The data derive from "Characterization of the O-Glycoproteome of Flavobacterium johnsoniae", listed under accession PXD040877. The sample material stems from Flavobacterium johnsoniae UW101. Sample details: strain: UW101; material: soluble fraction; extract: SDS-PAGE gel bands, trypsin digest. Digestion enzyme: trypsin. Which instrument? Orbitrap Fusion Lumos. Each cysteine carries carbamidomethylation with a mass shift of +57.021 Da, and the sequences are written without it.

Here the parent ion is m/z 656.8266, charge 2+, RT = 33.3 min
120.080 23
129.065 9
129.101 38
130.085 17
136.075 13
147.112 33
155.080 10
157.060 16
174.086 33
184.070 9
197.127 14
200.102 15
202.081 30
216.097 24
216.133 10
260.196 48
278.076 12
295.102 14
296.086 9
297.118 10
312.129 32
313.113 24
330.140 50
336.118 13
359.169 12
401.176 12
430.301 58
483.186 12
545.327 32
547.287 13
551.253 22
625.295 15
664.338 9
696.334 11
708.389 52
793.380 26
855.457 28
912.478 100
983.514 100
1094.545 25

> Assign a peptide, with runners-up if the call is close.
NSQAGFYDGILK, 0.99

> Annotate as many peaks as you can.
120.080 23 imm. F
129.065 9 int. AG
129.101 38 y(1)-H2O
130.085 17 y(1)-NH3
136.075 13 imm. Y
147.112 33 y(1)
155.080 10 ?
157.060 16 ?
174.086 33 a(2)
184.070 9 b(2)-H2O
197.127 14 ?
200.102 15 int. QA
202.081 30 b(2)
216.097 24 int. SQ
216.133 10 ?
260.196 48 y(2)
278.076 12 ?
295.102 14 ?
296.086 9 ?
297.118 10 ?
312.129 32 b(3)-H2O
313.113 24 b(3)-NH3
330.140 50 b(3)
336.118 13 int. YDG
359.169 12 ?
401.176 12 b(4)
430.301 58 y(4)
483.186 12 int. GFYD
545.327 32 y(5)
547.287 13 y(10)-H2O²⁺
551.253 22 ?
625.295 15 ?
664.338 9 ?
696.334 11 ?
708.389 52 y(6)
793.380 26 ?
855.457 28 y(7)
912.478 100 y(8)
983.514 100 y(9)
1094.545 25 y(10)-NH3

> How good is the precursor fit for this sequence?
The mass error is -5.5 ppm, as the calculated m/z is 656.8302.